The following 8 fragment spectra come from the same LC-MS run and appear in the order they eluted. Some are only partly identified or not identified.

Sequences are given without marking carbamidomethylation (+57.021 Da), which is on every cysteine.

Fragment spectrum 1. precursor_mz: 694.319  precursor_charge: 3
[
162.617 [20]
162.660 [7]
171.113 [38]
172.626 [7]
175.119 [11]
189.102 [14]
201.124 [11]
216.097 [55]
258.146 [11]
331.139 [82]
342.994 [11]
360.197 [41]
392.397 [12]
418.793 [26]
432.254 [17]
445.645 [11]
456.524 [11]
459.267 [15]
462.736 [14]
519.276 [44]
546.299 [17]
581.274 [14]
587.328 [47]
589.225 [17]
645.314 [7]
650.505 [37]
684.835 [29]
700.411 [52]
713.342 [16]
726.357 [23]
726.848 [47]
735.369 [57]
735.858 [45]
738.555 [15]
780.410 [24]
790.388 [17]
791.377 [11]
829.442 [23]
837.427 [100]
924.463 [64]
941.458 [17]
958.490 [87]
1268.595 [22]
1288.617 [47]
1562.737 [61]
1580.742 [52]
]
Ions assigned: 175.12: y1, 432.25: y4, 546.30: y5, 780.41: y7, 837.43: y8, 924.46: y9, 462.74: y9++, 519.28: y10++, 171.11: b2, 258.15: b3, 684.84: y13-H3PO4++
Putative peptide: AVSQQTS(ph)FDLSGPHNLSGR
Estimated probability: 0.95

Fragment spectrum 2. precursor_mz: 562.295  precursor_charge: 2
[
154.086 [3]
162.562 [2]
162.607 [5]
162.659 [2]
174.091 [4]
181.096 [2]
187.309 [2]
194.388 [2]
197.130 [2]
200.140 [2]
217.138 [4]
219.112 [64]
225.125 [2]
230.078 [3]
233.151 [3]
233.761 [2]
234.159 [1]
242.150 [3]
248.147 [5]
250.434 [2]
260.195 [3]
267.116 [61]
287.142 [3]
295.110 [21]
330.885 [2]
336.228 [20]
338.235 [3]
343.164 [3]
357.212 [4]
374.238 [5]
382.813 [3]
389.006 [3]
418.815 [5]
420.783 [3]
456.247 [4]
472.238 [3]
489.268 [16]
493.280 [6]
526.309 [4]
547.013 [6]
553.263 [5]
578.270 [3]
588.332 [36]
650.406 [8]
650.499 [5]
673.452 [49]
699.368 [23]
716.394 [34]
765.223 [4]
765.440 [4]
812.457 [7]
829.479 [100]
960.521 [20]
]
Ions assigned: 260.20: y2, 374.24: y3, 489.27: y4, 588.33: y5, 716.39: y6, 829.48: y7, 960.52: y8, 295.11: b2, 357.21: y3-NH3, 472.24: y4-NH3, 699.37: y6-NH3, 812.46: y7-NH3, 267.12: a2, 230.08: int DN, 242.15: int LQ, 456.25: int LQVD
Putative peptide: YMLQVDNLK
Estimated probability: 0.99

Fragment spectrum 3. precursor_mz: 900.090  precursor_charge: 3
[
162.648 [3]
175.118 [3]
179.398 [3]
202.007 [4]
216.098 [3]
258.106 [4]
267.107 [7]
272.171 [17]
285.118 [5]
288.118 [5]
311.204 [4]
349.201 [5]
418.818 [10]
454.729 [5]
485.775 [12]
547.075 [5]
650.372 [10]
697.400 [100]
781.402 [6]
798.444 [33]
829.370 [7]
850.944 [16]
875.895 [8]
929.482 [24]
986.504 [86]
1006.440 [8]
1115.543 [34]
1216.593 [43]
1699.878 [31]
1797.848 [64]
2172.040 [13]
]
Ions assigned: 175.12: y1, 272.17: y2, 697.40: y7, 349.20: y7++, 798.44: y8, 929.48: y9, 986.50: y10, 1115.54: y11, 1216.59: y12, 216.10: b2, 285.12: b3-H3PO4, 267.11: int EH, 288.12: int TEG
Putative peptide: NTS(ph)FSEHKLTTGVTEGMTPTAGVPR
Estimated probability: 0.35
Also possible: NTSFS(ph)EHKLTTGVTEGMTPTAGVPR [0.20]; NTSFSEHKLTT(ph)GVTEGMTPTAGVPR [0.15]; NTSFSEHKLT(ph)TGVTEGMTPTAGVPR [0.15]

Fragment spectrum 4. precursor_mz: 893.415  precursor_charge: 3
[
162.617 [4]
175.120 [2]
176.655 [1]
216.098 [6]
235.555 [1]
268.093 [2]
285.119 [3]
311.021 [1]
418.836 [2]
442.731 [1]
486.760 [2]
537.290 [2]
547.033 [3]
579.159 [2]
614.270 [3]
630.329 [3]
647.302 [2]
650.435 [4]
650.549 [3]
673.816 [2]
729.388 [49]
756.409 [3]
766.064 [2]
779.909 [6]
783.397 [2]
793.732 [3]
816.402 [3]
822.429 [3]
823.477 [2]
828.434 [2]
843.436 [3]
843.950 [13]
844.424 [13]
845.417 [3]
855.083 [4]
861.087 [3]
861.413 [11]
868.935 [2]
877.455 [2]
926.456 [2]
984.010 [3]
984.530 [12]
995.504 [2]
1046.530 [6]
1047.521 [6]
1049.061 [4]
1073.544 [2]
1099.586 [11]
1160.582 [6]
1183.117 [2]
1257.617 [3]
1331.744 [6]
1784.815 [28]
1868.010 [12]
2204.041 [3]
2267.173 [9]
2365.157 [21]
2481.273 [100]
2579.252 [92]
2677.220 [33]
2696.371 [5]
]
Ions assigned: 175.12: y1, 729.39: y6, 844.42: y7, 486.76: y8++, 1073.54: y9, 537.29: y9++, 1160.58: y10, 630.33: y11++, 779.91: y14++, 843.95: y15++, 984.01: y17++, 216.10: b2, 984.53: y18-H3PO4++, 1049.06: y19-H3PO4++, 1099.59: y20-H3PO4++, 2365.16: y21-H3PO4, 285.12: b3-H3PO4, 614.27: b6-H3PO4, 868.94: b16-H3PO4++, 926.46: b17-H3PO4++
Putative peptide: SQS(ph)TEVS(ph)IKGLEVSTKDPSLQER
Estimated probability: 0.90

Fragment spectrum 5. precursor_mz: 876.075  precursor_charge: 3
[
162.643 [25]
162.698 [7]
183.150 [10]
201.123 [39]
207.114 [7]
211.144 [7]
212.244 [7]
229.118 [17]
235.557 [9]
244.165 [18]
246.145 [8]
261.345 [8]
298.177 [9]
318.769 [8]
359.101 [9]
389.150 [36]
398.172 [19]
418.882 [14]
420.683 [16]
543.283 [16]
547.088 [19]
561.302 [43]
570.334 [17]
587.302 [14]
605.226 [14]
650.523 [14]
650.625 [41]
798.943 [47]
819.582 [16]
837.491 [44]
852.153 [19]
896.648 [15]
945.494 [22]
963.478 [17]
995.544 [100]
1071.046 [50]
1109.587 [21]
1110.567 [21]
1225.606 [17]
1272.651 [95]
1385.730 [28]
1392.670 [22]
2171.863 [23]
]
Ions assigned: 995.54: y9, 1109.59: y10, 1272.65: y11, 1385.73: y12, 229.12: b2, 389.15: b3, 605.23: b5, 201.12: a2
Putative peptide: DLCSETTGS(ph)PIIYNPHTALSIEK
Estimated probability: 0.70
Also possible: DLCSET(ph)TGSPIIYNPHTALSIEK [0.10]; DLCSETT(ph)GSPIIYNPHTALSIEK [0.10]

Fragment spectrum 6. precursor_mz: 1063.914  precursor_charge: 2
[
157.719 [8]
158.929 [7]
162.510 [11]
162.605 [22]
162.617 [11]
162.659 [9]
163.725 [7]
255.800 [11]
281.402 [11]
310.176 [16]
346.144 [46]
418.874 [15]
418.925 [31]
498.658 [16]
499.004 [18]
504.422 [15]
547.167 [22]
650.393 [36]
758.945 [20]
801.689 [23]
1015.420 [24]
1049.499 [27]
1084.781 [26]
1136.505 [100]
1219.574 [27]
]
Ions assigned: 310.18: y2, 1136.51: y9, 346.14: b3
Putative peptide: VMDLS(ph)PST(ph)PSMNSYFYK
Estimated probability: 0.45
Also possible: VMDLS(ph)PS(ph)TPSMNSYFYK [0.10]

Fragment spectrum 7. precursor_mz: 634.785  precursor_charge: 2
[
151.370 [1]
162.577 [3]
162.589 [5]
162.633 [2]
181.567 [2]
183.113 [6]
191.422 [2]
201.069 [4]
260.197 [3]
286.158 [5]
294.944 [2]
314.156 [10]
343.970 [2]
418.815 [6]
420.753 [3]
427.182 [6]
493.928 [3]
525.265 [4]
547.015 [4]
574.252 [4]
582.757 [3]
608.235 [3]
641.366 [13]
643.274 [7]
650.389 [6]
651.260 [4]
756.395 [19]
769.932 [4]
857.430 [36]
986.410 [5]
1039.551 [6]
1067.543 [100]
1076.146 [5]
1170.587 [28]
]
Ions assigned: 260.20: y2, 641.37: y5, 756.40: y6, 857.43: y7, 1039.55: y9-H3PO4, 201.07: b2-H3PO4, 314.16: b3-H3PO4
Putative peptide: MS(ph)LTDFSFIK
Estimated probability: 0.99

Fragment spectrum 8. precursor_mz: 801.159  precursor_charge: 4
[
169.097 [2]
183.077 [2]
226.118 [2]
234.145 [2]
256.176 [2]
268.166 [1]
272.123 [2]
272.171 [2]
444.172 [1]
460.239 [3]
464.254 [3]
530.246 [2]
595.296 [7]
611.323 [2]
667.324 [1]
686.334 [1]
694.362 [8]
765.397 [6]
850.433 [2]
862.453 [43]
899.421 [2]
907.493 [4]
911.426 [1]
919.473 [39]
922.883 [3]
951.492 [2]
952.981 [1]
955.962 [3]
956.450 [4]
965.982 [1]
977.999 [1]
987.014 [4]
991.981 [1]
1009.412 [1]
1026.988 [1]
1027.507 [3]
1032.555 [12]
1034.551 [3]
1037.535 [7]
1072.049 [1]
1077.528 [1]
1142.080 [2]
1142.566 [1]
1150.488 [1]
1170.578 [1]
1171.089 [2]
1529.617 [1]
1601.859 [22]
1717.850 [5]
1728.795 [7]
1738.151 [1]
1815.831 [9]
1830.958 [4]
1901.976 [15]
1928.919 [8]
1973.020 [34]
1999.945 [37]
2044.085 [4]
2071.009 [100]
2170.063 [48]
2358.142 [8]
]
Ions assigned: 919.47: b8, 460.24: b8++, 1032.56: b9, 907.49: y16-H3PO4++
Putative peptide: RAQTMIFAIEEINRSESLLPNIS(ph)IGYR
Estimated probability: 0.30
Also possible: ADLARELEEISERLEEAGGATVVQIEMNK at M+1 [0.10]; RAQTMIFAIEEINRSES(ph)LLPNISIGYR [0.10]; RAQTMIFAIEEINRSESLLPNISIGY(ph)R [0.05]

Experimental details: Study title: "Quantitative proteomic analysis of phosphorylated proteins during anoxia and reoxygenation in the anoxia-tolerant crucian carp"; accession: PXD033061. Sample origin: Carassius carassius. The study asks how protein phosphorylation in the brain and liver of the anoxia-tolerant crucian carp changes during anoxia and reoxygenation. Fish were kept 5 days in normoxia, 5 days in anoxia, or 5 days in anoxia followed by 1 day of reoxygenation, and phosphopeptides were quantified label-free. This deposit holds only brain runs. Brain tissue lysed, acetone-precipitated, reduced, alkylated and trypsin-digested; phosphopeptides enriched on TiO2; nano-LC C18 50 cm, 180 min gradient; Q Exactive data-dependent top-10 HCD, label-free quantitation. The sample: material: brain; extract: phosphopeptides (TiO2 enrichment). Enzyme used for proteolysis: trypsin. The instrument was Q Exactive.